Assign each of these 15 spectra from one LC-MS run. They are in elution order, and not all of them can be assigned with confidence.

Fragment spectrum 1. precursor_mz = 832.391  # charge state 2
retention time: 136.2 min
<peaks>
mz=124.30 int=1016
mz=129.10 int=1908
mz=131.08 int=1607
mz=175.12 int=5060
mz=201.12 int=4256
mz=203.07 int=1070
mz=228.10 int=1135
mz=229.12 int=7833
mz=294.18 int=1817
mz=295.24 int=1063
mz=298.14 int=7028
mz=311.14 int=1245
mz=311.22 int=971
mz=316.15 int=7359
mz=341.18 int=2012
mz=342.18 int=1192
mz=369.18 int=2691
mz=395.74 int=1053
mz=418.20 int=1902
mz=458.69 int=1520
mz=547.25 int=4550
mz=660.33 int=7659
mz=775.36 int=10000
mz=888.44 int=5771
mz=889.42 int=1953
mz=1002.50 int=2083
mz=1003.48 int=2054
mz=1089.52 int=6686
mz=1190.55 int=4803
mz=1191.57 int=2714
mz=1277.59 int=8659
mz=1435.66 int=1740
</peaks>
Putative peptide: LN(+0.98)SASTSNLDLENER (probable, 95%)
Mods: deamidation on N2; Explained intensity: 81%; Precursor neutral mass: 1662.767 Da; Residues whose order the peaks leave open: L1-N2, N13-E14
Peak annotations: 175.12 (y1), 418.20 (y3), 547.25 (y4), 660.33 (y5), 775.36 (y6), 888.44 (y7), 1002.50 (y8), 1089.52 (y9), 1190.55 (y10), 1277.59 (y11), 1435.66 (y13), 229.12 (b2), 316.15 (b3), 889.42 (b9), 298.14 (b3-H2O), 369.18 (b4-H2O), 201.12 (a2), 203.07 (int N(+0.98)S)

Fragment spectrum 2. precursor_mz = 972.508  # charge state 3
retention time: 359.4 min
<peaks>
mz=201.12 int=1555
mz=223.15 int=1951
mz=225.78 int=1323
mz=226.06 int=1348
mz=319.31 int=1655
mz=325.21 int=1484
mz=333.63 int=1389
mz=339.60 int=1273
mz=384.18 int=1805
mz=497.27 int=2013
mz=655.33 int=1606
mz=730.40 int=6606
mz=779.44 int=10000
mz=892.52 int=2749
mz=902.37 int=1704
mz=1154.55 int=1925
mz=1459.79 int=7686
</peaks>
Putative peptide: ASPTGQIVMENVEVPENNILPHVEGLK with an M+1 precursor (uncertain, 60%)
Precursor neutral mass: 2914.502 Da (M+1 peak)
Peak annotations: 779.44 (y7), 892.52 (y8), 1459.79 (y13), 730.40 (y13 2+), 655.33 (b7), 384.18 (int PTGQ)

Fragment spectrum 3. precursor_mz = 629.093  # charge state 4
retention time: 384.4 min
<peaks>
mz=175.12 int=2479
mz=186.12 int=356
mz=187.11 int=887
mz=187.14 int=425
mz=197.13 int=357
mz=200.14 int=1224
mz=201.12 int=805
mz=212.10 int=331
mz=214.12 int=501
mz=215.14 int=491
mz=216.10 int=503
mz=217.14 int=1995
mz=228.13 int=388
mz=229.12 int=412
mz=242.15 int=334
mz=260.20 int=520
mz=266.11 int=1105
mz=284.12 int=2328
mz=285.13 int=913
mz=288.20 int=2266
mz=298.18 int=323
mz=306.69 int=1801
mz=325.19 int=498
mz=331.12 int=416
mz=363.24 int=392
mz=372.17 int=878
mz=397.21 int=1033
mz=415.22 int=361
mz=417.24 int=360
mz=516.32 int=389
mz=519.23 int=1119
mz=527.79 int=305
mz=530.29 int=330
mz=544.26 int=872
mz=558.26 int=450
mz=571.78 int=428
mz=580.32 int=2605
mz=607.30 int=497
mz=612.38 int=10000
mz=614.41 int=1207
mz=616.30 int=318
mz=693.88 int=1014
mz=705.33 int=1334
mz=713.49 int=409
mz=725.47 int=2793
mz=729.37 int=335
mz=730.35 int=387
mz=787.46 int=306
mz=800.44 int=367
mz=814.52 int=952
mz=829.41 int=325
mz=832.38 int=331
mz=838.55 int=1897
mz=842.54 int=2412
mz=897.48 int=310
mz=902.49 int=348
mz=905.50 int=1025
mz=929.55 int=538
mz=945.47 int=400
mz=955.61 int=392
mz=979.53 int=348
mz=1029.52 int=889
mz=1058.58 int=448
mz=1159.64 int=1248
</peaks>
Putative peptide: LMSDKEQIQSAIDSQILPNLIR with an M+1 precursor (probable, 90%)
Mods: none; Explained intensity: 51%; Precursor neutral mass: 2512.343 Da (M+1 peak); Residues whose order the peaks leave open: L1-Q7, Q9-A11, I12-D13, S14-Q15, P18-L20
Peak annotations: 175.12 (y1), 288.20 (y2), 612.38 (y5), 306.69 (y5 2+), 725.47 (y6), 363.24 (y6 2+), 838.55 (y7), 832.38 (b7), 945.47 (b8), 616.30 (b11 2+), 730.35 (b13 2+), 298.18 (y5-NH3 2+), 558.26 (b5-NH3), 571.78 (b10-H2O 2+), 607.30 (b11-H2O 2+), 217.14 (a2), 200.14 (int NL-CO), 201.12 (int ID-CO), 212.10 (int PN), 216.10 (int QS), 228.13 (int NL), 229.12 (int ID), 242.15 (int QI), 325.19 (int LPN), 331.12 (int DSQ)

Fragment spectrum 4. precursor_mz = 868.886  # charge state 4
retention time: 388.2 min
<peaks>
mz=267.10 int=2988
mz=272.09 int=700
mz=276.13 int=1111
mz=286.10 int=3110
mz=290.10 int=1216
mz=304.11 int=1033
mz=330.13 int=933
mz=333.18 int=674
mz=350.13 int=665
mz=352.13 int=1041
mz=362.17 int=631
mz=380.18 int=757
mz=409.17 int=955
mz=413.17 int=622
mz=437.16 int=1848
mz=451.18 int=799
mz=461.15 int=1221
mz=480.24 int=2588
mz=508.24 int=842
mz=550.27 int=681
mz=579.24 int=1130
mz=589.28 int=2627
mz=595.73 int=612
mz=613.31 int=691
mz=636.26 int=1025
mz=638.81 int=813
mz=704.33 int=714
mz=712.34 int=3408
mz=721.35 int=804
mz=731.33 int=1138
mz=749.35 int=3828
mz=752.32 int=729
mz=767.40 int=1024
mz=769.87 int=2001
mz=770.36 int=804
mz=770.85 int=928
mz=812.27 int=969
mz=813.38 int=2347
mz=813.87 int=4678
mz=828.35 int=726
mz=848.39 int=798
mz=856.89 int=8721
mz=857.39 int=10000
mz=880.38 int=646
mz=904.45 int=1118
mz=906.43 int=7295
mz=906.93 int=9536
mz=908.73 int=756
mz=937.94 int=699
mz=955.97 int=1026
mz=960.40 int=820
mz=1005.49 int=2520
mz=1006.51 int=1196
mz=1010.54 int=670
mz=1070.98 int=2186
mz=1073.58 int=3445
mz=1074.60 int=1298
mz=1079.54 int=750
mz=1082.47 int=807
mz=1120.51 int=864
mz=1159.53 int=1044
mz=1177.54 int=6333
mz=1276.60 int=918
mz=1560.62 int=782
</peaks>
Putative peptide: SSEFQGIMGYTEDDVVSSDFVGDTHSSIFDAK with an M+2 precursor (secure, 99%)
Mods: none; Explained intensity: 76%; Precursor neutral mass: 3471.515 Da (M+2 peak); Residues whose order the peaks leave open: S1-E3, G9-E12, S26-I28, D30-K32
Peak annotations: 333.18 (y3), 480.24 (y4), 767.40 (y7), 904.45 (y8), 1005.49 (y9), 1120.51 (y10), 1177.54 (y11), 589.28 (y11 2+), 1276.60 (y12), 638.81 (y12 2+), 712.34 (y13 2+), 769.87 (y14 2+), 813.38 (y15 2+), 856.89 (y16 2+), 906.43 (y17 2+), 955.97 (y18 2+), 1070.98 (y20 2+), 304.11 (b3), 451.18 (b4), 579.24 (b5), 636.26 (b6), 749.35 (b7), 880.38 (b8), 1560.62 (b14), 1159.53 (y11-H2O), 848.39 (y16-NH3 2+), 286.10 (b3-H2O), 731.33 (b7-H2O), 1082.47 (b10-H2O), 721.35 (a7), 272.09 (int SSD-H2O), 276.13 (int FQ), 290.10 (int SSD), 330.13 (int DDV), 350.13 (int SDF), 352.13 (int MGY), 362.17 (int DFV), 461.15 (int TEDD), 857.39 (y16 2+ M+1), 906.93 (y17 2+ M+1)

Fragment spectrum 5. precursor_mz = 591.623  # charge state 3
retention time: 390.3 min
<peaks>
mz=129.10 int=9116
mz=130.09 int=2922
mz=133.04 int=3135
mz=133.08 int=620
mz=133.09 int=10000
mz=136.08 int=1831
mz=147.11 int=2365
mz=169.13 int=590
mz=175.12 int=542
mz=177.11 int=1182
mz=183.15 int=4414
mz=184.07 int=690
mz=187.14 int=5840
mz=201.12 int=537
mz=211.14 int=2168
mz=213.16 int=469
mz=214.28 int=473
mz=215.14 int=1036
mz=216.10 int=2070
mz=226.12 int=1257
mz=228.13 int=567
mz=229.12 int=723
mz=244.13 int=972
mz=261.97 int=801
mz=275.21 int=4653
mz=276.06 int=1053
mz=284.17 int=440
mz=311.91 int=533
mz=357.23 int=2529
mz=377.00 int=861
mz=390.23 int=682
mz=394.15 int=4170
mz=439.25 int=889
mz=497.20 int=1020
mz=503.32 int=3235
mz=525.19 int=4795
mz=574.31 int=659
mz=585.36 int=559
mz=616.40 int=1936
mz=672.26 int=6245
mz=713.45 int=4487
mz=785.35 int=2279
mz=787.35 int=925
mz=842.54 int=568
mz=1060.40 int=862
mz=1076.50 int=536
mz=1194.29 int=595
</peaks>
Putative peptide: C(+39.99)LHMFLC(+57.02)DPILDKK (favoured, 70%)
Precursor neutral mass: 1771.847 Da
Peak annotations: 147.11 (y1), 275.21 (y2), 390.23 (y3), 503.32 (y4), 616.40 (y5), 713.45 (y6), 357.23 (y6 2+), 394.15 (b3), 525.19 (b4), 672.26 (b5), 785.35 (b6), 1060.40 (b8), 129.10 (y1-H2O), 130.09 (y1-NH3), 497.20 (a4), 183.15 (int PI-CO), 201.12 (int LD-CO), 211.14 (int PI), 229.12 (int LD), 244.13 (int DK), 276.06 (int C(+57.02)D), 439.25 (int DPIL), 133.04 (immonium C(cam))

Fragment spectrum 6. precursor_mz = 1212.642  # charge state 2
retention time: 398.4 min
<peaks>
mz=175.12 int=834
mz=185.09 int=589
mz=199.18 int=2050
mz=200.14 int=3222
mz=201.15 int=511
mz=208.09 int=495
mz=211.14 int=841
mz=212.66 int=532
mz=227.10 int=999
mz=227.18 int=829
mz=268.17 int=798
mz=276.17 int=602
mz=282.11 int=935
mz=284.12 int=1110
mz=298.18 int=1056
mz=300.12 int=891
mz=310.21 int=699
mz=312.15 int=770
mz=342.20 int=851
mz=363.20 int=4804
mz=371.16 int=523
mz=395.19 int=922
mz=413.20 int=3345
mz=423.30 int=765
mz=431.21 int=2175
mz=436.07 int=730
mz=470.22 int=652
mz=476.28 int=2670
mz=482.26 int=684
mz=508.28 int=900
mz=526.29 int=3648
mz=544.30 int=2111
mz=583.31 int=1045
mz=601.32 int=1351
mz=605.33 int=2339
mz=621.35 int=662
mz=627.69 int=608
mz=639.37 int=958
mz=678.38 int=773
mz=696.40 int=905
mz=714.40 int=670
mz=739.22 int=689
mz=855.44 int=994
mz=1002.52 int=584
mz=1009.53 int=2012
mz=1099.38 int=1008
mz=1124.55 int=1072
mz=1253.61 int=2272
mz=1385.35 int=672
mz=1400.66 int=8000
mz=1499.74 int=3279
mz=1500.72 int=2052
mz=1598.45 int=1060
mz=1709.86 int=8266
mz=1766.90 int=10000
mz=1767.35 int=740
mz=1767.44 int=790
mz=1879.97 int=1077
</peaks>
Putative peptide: IIDTTLGPLVFEDQYLELSTR with an M+1 precursor (secure, 99%)
Mods: none; Explained intensity: 67%; Precursor neutral mass: 2423.269 Da (M+1 peak); Residues whose order the peaks leave open: P8-L9, Q14-L16
Peak annotations: 175.12 (y1), 276.17 (y2), 363.20 (y3), 476.28 (y4), 605.33 (y5), 1009.53 (y8), 1124.55 (y9), 1253.61 (y10), 1400.66 (y11), 1499.74 (y12), 1709.86 (y14), 855.44 (y14 2+), 1766.90 (y15), 1879.97 (y16), 227.18 (b2), 342.20 (b3), 544.30 (b5), 714.40 (b7), 526.29 (b5-H2O), 639.37 (b6-H2O), 696.40 (b7-H2O), 199.18 (a2), 211.14 (int PL), 268.17 (int LGP), 310.21 (int PLV), 431.21 (int IDTT)

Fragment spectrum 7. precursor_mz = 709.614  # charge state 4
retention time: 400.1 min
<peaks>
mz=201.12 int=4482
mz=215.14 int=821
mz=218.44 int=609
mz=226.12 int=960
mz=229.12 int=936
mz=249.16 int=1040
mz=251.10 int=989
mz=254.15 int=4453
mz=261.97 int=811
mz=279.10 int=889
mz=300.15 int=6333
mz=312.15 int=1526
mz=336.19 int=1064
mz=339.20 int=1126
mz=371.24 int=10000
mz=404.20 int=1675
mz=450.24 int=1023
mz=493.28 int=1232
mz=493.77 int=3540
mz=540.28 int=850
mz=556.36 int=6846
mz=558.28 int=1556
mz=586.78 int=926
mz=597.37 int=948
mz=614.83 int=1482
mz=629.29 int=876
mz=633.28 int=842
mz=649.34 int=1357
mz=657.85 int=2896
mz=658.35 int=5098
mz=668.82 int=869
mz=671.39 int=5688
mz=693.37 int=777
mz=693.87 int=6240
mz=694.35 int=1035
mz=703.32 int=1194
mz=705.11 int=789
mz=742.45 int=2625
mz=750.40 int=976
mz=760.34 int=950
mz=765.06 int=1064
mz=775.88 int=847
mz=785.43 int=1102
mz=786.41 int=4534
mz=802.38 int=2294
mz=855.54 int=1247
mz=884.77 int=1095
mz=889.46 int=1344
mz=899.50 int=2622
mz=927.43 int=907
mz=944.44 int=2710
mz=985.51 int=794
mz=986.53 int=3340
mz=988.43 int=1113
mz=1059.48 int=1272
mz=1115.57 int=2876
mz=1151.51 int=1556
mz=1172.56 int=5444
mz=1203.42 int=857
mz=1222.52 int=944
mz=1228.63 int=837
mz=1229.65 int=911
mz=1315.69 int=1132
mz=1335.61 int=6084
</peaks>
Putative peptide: LADLMERDIDYLASLESLDN(+0.98)GKPVR with an M+1 precursor (probable, 90%)
Mods: deamidation on N20; Explained intensity: 67%; Precursor neutral mass: 2834.427 Da (M+1 peak); Residues whose order the peaks leave open: L1-D3, L4-D8, G21-K22, P23-R25
Peak annotations: 371.24 (y3), 556.36 (y5), 671.39 (y6), 336.19 (y6 2+), 786.41 (y7), 899.50 (y8), 986.53 (y9), 493.77 (y9 2+), 1115.57 (y10), 558.28 (y10 2+), 1228.63 (y11), 614.83 (y11 2+), 1315.69 (y12), 658.35 (y12 2+), 693.87 (y13 2+), 750.40 (y14 2+), 889.46 (y16 2+), 300.15 (b3), 944.44 (b8), 1172.56 (b10), 586.78 (b10 2+), 1335.61 (b11), 649.34 (y12-H2O 2+), 927.43 (b8-NH3), 705.11 (p-NH3 4+), 201.12 (int SL), 229.12 (int DL), 251.10 (int DY-CO), 279.10 (int DY)

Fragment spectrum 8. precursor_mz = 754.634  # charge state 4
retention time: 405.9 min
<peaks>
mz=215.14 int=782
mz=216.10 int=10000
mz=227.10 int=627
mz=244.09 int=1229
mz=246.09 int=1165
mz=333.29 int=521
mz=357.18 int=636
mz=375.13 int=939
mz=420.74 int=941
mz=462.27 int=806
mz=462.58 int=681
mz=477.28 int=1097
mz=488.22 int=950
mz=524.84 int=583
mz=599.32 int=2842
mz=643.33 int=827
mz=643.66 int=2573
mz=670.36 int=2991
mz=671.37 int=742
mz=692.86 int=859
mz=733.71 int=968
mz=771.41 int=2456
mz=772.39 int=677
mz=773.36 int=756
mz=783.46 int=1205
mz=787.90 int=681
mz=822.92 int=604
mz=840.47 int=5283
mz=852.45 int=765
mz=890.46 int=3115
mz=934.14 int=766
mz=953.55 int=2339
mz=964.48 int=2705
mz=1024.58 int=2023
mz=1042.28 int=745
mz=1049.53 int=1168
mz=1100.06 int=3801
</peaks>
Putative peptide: SQMNELITGLPEKEMSAMALGLAHSLSR with an M+1 precursor (probable, 90%)
Mods: none; Explained intensity: 80%; Precursor neutral mass: 3014.507 Da (M+1 peak); Residues whose order the peaks leave open: S1-Q2, M3-L6, G9-L10, P11-M18, S25-R28
Peak annotations: 462.27 (y4), 599.32 (y5), 670.36 (y6), 783.46 (y7), 840.47 (y8), 420.74 (y8 2+), 953.55 (y9), 477.28 (y9 2+), 1024.58 (y10), 964.48 (y18 2+), 643.33 (y18 3+), 1049.53 (y20 2+), 1100.06 (y21 2+), 733.71 (y21 3+), 771.41 (y22 3+), 216.10 (b2), 215.14 (int IT), 227.10 (int PE), 244.09 (int NE), 246.09 (int MN), 375.13 (int MNE), 488.22 (int MNEL), 643.66 (y18 3+ M+1)

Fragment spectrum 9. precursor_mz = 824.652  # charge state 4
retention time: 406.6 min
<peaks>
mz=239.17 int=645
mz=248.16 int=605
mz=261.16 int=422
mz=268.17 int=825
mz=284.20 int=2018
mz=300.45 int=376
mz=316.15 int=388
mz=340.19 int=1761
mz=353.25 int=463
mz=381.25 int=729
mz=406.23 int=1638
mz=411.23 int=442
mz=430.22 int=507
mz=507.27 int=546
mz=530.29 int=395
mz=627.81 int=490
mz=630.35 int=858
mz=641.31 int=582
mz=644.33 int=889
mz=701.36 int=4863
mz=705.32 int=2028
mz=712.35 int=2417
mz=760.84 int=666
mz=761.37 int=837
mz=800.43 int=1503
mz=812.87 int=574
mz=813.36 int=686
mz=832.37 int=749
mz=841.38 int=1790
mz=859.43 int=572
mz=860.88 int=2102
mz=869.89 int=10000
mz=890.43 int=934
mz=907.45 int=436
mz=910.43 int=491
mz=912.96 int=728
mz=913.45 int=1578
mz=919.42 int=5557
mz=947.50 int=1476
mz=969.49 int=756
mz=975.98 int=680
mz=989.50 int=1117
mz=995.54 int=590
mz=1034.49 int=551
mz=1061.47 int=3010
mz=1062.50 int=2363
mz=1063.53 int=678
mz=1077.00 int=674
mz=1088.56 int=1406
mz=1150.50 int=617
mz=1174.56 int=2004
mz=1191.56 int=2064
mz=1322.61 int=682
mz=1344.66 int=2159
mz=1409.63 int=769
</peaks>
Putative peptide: GLLPIEATEAFSDLVGGSQSMEDFVGHTSATK with an M+1 precursor (secure, 99%)
Mods: none; Explained intensity: 65%; Precursor neutral mass: 3294.579 Da (M+1 peak); Residues whose order the peaks leave open: G1-L3, I5-A10, S12-D13, S18-Q19, E22-D23, S29-A30, T31-K32
Peak annotations: 248.16 (y2), 406.23 (y4), 507.27 (y5), 644.33 (y6), 701.36 (y7), 800.43 (y8), 947.50 (y9), 1191.56 (y11), 1322.61 (y12), 1409.63 (y13), 705.32 (y13 2+), 812.87 (y15 2+), 841.38 (y16 2+), 869.89 (y17 2+), 919.42 (y18 2+), 1077.00 (y21 2+), 284.20 (b3), 381.25 (b4), 995.54 (b10), 1344.66 (b13), 760.84 (y14-NH3 2+), 832.37 (y16-H2O 2+), 860.88 (y17-H2O 2+), 353.25 (a4), 316.15 (int SDL), 340.19 (int PIE), 411.23 (int PIEA), 641.31 (int PIEATE)

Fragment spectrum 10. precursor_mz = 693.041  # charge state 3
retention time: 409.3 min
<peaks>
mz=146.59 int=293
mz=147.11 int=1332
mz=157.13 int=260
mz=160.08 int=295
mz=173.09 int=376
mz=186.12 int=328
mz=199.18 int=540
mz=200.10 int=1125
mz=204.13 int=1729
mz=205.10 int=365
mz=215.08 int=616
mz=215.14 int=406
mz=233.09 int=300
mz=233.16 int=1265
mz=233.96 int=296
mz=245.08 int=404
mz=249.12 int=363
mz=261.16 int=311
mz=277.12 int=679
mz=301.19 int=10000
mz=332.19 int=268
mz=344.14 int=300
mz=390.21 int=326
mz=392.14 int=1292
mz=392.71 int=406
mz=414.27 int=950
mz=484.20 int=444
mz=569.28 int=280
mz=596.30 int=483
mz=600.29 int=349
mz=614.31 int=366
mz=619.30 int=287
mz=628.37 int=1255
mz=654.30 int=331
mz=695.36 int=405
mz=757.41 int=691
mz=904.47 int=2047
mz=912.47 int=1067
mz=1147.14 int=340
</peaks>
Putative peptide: LTGDNLVAQFIFEDVLPGK with an M+1 precursor (secure, 99%)
Mods: none; Explained intensity: 82%; Precursor neutral mass: 2076.101 Da (M+1 peak); Residues whose order the peaks leave open: L1-T2, G3-L6, V7-Q9, F10-I11, D14-V15
Peak annotations: 147.11 (y1), 204.13 (y2), 301.19 (y3), 414.27 (y4), 628.37 (y6), 757.41 (y7), 904.47 (y8), 215.14 (b2), 614.31 (b6), 912.47 (b9), 186.12 (y2-H2O), 484.20 (b5-NH3), 596.30 (b6-H2O), 695.36 (b7-H2O), 200.10 (int AQ), 233.16 (int FI-CO), 245.08 (int ED), 249.12 (int FE-CO), 261.16 (int FI), 277.12 (int FE), 344.14 (int EDV), 392.14 (int FED)

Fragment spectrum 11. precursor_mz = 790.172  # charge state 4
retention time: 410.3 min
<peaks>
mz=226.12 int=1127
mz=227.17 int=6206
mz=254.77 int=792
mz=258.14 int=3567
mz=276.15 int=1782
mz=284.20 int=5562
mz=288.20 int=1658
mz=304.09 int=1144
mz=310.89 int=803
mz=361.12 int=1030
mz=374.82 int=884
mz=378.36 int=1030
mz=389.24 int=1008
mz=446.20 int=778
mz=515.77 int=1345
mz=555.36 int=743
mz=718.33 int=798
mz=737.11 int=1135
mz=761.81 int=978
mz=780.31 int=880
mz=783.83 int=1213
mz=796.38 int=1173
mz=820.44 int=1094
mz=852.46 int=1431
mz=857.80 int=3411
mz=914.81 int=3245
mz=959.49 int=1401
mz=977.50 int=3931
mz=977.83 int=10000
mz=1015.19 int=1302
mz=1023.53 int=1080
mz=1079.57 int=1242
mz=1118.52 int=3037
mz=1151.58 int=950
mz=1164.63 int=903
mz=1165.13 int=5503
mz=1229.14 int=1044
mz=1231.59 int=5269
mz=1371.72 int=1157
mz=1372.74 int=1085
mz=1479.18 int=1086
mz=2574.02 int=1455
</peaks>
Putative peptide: LLGMGDIEGLIDKVTELKLDENEELIEK with an M+1 precursor (probable, 90%)
Mods: none; Explained intensity: 67%; Precursor neutral mass: 3156.659 Da (M+1 peak); Residues whose order the peaks leave open: G5-I7, G9-L10, I11-K18, D20-L25, E27-K28
Peak annotations: 276.15 (y2), 389.24 (y3), 1118.52 (y9), 1231.59 (y10), 1079.57 (y18 2+), 1164.63 (y20 2+), 1229.14 (y21 2+), 1371.72 (y24 2+), 914.81 (y24 3+), 977.50 (y26 3+), 1015.19 (y27 3+), 227.17 (b2), 284.20 (b3), 258.14 (y2-H2O), 304.09 (int MGD), 361.12 (int GMGD), 977.83 (y26 3+ M+1), 1165.13 (y20 2+ M+1)

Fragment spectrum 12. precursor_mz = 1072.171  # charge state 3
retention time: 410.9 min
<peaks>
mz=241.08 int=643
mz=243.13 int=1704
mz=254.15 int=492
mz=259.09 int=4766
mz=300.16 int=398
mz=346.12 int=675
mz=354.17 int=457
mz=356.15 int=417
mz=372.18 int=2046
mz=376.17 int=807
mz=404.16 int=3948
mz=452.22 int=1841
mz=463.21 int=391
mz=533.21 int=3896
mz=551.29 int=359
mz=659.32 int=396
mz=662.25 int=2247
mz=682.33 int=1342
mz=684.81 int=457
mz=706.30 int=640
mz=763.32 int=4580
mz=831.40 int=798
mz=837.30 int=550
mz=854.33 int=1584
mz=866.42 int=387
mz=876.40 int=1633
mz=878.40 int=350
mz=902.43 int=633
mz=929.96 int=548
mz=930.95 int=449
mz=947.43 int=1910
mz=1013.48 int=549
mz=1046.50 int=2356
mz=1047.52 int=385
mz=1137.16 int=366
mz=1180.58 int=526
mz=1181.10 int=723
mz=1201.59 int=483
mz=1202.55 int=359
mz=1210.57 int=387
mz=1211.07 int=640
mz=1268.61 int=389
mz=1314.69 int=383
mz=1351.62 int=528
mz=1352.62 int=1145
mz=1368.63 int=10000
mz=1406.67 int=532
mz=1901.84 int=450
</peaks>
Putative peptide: YFNGDEQPPFGVGFEAIGEIVALGNEC(+57.02)QR with an M+1 precursor (probable, 90%)
Mods: carbamidomethylation on C27; Explained intensity: 26%; Precursor neutral mass: 3213.491 Da (M+1 peak); Residues whose order the peaks leave open: Y1-Q7, P8-V12, G13-I20, N25-E26, C27-R29
Peak annotations: 463.21 (y3), 706.30 (y5), 763.32 (y6), 876.40 (y7), 947.43 (y8), 1046.50 (y9), 1180.58 (y22 2+), 854.33 (b7), 1351.62 (b12), 837.30 (b7-NH3), 300.16 (int IGE), 1352.62 (b12 M+1)

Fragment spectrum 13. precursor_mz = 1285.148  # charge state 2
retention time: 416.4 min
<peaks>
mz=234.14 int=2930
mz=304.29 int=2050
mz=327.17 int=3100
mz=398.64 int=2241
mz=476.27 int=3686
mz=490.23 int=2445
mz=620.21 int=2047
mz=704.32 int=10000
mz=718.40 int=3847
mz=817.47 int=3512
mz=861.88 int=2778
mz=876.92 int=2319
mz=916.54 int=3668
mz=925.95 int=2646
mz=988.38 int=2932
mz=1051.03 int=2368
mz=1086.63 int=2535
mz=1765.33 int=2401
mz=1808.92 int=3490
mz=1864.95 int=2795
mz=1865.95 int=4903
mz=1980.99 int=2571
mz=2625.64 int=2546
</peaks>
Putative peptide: VPTQYDGPGADFFSAVVVIEEISK with an M+1 precursor (probable, 90%)
Mods: none; Explained intensity: 59%; Precursor neutral mass: 2568.281 Da (M+1 peak); Residues whose order the peaks leave open: V1-D6, G7-S14, A15-V16, I19-E20, E21-I22, S23-K24
Peak annotations: 234.14 (y2), 476.27 (y4), 718.40 (y6), 817.47 (y7), 916.54 (y8), 1086.63 (y10), 1864.95 (y18), 704.32 (b6), 327.17 (int PTQ), 490.23 (int PTQY), 1865.95 (y18 M+1)

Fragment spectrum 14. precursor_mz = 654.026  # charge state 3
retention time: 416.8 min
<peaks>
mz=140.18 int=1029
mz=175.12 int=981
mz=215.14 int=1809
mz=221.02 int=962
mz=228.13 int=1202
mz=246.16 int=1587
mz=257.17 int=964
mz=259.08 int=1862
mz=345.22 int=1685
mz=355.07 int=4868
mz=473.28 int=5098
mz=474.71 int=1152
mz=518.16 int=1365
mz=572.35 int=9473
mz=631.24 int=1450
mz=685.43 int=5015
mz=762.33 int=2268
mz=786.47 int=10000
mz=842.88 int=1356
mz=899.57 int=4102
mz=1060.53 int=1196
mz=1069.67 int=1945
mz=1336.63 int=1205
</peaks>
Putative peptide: EM(+15.99)SGDLLQGLLTLVQVAR with an M+1 precursor (secure, 99%)
Mods: oxidation on M2; Explained intensity: 80%; Precursor neutral mass: 1959.056 Da (M+1 peak); Residues whose order the peaks leave open: E1-L7, G9-L10
Peak annotations: 175.12 (y1), 246.16 (y2), 345.22 (y3), 473.28 (y4), 572.35 (y5), 685.43 (y6), 786.47 (y7), 899.57 (y8), 1069.67 (y10), 762.33 (b7), 259.08 (b2-H2O), 518.16 (b5-H2O), 631.24 (b6-H2O), 215.14 (int LT), 228.13 (int VQ)

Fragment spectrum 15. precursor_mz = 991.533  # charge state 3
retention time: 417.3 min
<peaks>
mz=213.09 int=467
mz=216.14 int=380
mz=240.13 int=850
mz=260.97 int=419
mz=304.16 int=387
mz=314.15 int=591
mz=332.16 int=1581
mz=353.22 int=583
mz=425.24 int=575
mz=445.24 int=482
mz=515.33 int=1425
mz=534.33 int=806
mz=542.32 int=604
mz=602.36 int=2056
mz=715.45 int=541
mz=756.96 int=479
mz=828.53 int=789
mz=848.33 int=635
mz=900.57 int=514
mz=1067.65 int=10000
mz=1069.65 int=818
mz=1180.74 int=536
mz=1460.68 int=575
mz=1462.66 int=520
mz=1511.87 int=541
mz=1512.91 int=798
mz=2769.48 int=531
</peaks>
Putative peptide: ELSIVAQGPDYSEAPSFLPAAILSGVLAR with an M+1 precursor (probable, 90%)
Mods: none; Explained intensity: 81%; Precursor neutral mass: 2971.577 Da (M+1 peak); Residues whose order the peaks leave open: E1-V5, A6-A14, P15-F17, P19-A21, G25-R29
Peak annotations: 515.33 (y5), 602.36 (y6), 715.45 (y7), 828.53 (y8), 1067.65 (y11), 534.33 (y11 2+), 1180.74 (y12), 1511.87 (y15), 542.32 (b5), 1460.68 (b14), 425.24 (b4-H2O), 213.09 (int PD), 240.13 (int PAA), 314.15 (int PSF-H2O), 332.16 (int PSF), 353.22 (int LPAA), 445.24 (int PSFL)

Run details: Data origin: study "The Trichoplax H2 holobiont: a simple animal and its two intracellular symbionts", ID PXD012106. Species: Trichoplax sp. H2. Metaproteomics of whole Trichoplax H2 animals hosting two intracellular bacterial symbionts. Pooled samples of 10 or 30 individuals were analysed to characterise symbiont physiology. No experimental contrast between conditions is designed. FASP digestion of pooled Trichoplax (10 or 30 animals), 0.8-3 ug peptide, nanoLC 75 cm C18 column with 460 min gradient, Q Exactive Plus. Sample details: material: whole animals. Peptides were produced with trypsin as the protease. Which fragmentation method? HCD.